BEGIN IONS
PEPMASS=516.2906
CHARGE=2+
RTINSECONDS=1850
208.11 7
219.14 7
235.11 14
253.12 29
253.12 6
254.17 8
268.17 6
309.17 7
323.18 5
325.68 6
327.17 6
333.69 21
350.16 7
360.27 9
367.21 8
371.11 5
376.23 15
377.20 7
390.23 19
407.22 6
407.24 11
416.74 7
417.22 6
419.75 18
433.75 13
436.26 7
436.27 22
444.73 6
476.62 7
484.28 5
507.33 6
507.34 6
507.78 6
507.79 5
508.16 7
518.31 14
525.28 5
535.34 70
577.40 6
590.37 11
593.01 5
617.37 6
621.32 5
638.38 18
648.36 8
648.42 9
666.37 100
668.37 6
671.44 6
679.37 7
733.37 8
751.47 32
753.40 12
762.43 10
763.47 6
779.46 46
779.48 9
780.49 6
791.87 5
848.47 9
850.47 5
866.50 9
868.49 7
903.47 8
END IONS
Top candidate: KGIHVMLSF
Certainty: 99%
Elemental formula: C48H78N12O11S
Precursor mass error: +3.2 ppm
Backbone bonds with an ion: 7 of 8
Fragment ions: 253.12 -> y2 +SF, 733.37 -> y6, 903.47 -> y8 +GI, 436.27 -> b4, 535.34 -> b5 +V, 268.17 -> b5^2+, 666.37 -> b6 +M, 333.69 -> b6^2+, 779.46 -> b7 +L, 390.23 -> b7^2+, 866.50 -> b8 +S, 433.75 -> b8^2+, 235.11 -> y2-H2O, 518.31 -> b5-NH3, 648.36 -> b6-H2O, 762.43 -> b7-NH3, 848.47 -> b8-H2O, 507.34 -> a5, 638.38 -> a6, 751.47 -> a7, 507.78 -> prec-NH3^2+, 407.24 -> int(GIHV)

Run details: The sample was obtained from Mus musculus. Sample conditions: material: plasma; extract: endogenous peptide extract. Digestion: none; peptides measured without protease treatment. Acquired on timsTOF HT.